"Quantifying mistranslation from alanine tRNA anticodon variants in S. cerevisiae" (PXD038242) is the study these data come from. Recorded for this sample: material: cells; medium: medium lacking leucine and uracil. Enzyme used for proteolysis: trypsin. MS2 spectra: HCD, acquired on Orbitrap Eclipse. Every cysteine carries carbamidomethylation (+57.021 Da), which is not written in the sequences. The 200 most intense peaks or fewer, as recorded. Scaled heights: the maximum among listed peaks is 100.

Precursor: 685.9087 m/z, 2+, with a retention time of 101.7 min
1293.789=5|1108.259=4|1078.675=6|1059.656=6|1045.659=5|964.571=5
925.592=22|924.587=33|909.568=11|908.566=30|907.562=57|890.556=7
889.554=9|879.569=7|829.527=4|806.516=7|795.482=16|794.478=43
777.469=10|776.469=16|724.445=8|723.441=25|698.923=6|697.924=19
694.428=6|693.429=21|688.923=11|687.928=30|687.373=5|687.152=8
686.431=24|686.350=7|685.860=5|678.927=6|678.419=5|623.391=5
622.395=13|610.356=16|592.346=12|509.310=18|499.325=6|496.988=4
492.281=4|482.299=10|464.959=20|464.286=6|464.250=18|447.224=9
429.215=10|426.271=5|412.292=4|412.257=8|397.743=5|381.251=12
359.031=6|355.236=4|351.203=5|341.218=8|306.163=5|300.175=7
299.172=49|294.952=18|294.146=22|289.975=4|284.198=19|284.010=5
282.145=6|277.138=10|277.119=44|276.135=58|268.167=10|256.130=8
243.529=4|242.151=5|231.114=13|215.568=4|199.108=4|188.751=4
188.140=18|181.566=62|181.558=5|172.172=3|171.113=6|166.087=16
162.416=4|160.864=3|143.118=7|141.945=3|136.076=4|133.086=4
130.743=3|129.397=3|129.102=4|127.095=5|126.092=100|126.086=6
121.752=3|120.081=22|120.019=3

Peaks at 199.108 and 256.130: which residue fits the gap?
Observed 57.022, residue mass 57.021, matched to glycine (G).

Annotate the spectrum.
166.087 y1 +F
294.146 y2 +Q
464.250 y3 +K(ac)
199.108 b2 +TP
256.130 b3 +G
482.299 b5 +LL
610.356 b6 +Q
723.441 b7 +L
794.478 b8 +A
907.562 b9 +I
276.135 y2-H2O
277.119 y2-NH3
447.224 y3-NH3
351.203 b4-H2O
464.286 b5-H2O
592.346 b6-H2O
776.469 b8-H2O
889.554 b9-H2O
1059.656 b10-H2O
171.113 a2
879.569 a9
268.167 internal PGL
284.198 internal GLL
355.236 internal LLQ
381.251 internal PGLL
412.257 internal IK(ac)Q
426.271 internal LQLA
509.310 internal PGLLQ
622.395 internal PGLLQL
120.081 imm F
126.092 imm K(ac)-NH3
143.118 imm K(ac)
127.095 imm K(ac)-NH3 13C
277.138 y2-H2O 13C
724.445 b7 13C
777.469 b8-H2O 13C
795.482 b8 13C
890.556 b9-H2O 13C
908.566 b9 13C
909.568 b9 13C2

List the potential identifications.
TPGLLQLAIK(ac)QF
Reliability: 99%

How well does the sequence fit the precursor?
The calculated m/z comes out at 685.9057, for an error of +4.3 ppm.

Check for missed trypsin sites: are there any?
It has none.